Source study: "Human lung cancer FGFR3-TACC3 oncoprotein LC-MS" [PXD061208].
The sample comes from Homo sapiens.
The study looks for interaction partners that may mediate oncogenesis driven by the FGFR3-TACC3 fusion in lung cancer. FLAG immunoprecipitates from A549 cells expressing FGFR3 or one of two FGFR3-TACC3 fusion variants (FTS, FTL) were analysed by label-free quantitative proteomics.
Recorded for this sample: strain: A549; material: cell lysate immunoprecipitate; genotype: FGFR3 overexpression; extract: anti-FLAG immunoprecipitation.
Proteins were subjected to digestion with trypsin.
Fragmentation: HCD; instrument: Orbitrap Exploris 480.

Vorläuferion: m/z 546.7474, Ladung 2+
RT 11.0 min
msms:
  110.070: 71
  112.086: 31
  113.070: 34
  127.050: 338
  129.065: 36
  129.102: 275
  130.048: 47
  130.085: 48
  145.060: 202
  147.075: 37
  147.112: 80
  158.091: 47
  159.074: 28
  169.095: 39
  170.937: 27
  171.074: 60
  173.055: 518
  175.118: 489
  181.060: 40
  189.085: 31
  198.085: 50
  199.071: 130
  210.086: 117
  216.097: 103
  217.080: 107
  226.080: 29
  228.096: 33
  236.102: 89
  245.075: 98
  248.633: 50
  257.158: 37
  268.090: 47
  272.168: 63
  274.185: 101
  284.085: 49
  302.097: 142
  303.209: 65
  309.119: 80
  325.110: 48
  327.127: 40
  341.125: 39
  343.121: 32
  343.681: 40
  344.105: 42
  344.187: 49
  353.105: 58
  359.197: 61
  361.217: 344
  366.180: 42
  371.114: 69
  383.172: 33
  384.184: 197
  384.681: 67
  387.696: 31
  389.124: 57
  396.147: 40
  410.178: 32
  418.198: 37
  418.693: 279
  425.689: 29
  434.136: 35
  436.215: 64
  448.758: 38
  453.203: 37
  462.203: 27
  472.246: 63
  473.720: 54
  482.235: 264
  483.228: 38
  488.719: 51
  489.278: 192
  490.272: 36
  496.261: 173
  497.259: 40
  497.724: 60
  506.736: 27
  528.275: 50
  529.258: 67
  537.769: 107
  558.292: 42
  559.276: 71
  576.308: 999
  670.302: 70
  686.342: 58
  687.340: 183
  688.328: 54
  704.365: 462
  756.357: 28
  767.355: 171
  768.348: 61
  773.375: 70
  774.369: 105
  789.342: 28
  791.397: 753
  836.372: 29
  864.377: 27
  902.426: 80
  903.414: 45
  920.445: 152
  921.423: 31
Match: GDESQSQSVR (99%)
Modified residues: none
Explained intensity: 55%
Bond coverage: 8 of 9
Protein: Target of EGR1 protein 1 (TOE1, Q96GM8)
Position in protein: 165-174
Order not fixed by the main ion series: G1-D2
Fragment ions: 112.086 imm(R-NH3) | 145.060 a2 | 158.091 y1-NH3 | 173.055 b2 | 175.118 y1 | 189.085 ES-CO internal | 198.085 SQ-H2O internal | 199.071 ES-H2O internal | 216.097 SQ internal | 217.080 ES internal | 245.075 DE internal | 257.158 y2-NH3 | 274.185 y2 | 284.085 b3-H2O | 302.097 b3 | 343.681 y6-H2O++ | 344.187 y3-NH3 | 361.217 y3 | 371.114 b4-H2O | 472.246 y4-NH3 | 489.278 y4 | 558.292 y5-H2O | 559.276 y5-NH3 | 576.308 y5 | 687.340 y6-NH3 | 704.365 y6 | 774.369 y7-NH3 | 791.397 y7 | 902.426 y8-H2O | 903.414 y8-NH3 | 920.445 y8